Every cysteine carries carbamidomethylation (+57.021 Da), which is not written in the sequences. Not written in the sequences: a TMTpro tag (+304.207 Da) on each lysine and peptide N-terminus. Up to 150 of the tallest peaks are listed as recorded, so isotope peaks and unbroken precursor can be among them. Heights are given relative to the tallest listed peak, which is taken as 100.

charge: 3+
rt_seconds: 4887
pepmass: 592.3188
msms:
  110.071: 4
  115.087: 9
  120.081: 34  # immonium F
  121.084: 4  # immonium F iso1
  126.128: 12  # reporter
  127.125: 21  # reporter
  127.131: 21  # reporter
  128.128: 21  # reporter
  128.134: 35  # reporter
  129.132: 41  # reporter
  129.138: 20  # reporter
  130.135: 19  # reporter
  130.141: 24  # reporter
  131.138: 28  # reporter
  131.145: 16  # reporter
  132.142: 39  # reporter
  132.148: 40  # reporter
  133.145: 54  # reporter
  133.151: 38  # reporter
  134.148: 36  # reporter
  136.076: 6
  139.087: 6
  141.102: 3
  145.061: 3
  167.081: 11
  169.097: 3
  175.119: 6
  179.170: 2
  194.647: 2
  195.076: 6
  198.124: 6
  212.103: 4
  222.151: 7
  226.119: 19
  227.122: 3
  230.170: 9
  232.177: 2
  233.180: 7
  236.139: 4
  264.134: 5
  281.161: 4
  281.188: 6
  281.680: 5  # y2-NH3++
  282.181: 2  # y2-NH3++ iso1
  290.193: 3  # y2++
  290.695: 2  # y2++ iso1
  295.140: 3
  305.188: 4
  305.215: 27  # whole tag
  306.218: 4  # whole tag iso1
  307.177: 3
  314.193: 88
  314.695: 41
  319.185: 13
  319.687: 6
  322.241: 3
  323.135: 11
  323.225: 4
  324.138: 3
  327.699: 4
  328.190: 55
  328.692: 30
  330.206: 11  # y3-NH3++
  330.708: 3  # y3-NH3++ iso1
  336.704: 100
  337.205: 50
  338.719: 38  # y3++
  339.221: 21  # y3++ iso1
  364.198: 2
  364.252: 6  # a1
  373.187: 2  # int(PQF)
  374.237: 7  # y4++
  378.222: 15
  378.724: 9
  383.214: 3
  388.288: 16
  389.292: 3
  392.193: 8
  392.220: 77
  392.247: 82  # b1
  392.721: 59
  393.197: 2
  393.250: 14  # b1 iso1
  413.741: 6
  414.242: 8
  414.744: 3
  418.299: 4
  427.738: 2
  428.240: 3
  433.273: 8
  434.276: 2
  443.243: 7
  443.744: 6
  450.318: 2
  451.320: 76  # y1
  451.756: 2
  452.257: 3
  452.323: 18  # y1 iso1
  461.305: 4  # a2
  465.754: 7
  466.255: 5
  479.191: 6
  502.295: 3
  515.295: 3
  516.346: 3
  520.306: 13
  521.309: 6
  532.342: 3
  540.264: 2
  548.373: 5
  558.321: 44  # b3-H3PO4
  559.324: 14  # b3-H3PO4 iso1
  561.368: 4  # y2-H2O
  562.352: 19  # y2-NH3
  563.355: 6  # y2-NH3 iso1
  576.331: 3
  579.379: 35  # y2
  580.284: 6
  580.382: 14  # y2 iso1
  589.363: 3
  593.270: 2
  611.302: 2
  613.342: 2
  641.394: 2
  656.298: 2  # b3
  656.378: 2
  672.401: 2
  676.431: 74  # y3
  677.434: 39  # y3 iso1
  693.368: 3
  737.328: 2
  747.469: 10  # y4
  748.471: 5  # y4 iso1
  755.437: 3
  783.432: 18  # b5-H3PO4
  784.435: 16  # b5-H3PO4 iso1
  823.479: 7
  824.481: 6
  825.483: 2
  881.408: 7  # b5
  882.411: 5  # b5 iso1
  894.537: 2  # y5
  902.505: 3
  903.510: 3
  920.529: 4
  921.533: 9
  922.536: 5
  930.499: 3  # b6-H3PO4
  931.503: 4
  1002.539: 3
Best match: SPS(ph)PQFAPQK (prob. 0.99)
PTMs: phosphorylation on S3
Molecular formula: C65[13C]14H126N15[15N]4O24P
Error: +1.9 ppm
Share of listed intensity explained: 55%
Backbone bonds with an ion: 7 of 9
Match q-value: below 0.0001
Protein match: Protein Shroom2 (SHROOM2, Q13796)
Residues the ladder does not order: P2-S3, P4-Q5

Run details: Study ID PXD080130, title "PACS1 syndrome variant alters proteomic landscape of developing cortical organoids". The analysed material came from Homo sapiens. Recorded for this sample: material: cortical organoids. Proteins were digested with trypsin. Spectra were acquired by HCD fragmentation; the instrument was Orbitrap Fusion Lumos.